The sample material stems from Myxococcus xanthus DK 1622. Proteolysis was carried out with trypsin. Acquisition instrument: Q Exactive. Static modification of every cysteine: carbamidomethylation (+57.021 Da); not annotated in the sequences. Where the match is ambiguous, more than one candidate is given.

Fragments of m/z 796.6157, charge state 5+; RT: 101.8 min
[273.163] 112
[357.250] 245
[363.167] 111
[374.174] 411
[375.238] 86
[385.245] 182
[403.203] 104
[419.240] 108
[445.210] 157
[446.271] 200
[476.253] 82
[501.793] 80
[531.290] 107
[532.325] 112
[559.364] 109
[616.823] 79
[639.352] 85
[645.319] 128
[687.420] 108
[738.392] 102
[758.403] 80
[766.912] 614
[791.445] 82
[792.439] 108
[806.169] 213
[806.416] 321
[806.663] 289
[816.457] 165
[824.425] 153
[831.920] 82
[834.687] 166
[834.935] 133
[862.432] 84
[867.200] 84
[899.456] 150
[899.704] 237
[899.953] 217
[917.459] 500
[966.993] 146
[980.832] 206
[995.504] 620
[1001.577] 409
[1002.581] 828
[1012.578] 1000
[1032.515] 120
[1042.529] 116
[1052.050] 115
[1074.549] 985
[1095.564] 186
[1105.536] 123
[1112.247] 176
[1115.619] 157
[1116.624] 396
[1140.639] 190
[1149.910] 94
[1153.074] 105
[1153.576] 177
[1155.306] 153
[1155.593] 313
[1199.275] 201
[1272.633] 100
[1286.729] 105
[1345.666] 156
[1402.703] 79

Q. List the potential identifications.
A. LSALMELPAIHIFTHDSIGVGEDGPTHQPVEQLASLR
Assignment confidence: 99%
Competing matches: n/a

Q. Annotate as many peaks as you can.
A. 357.250: a4, 374.174: int LME, 375.238: y3, 385.245: b4, 403.203: int SALM, 419.240: int PAIH, 445.210: int ALME, 446.271: y4, 532.325: int PAIHI, 559.364: y5, 639.352: y11(2+), 687.420: y6, 766.912: y14(2+), 816.457: y7, 824.425: y15(2+), 917.459: y17(2+), 966.993: y18(2+), 980.832: y27(3+), 995.504: y19(2+), 1012.578: y9, 1052.050: y20(2+), 1074.549: y30(3+), 1095.564: y21(2+), 1112.247: y31(3+), 1140.639: y10, 1153.074: y22(2+), 1153.576: y22(2+) 13C, 1345.666: y25(2+)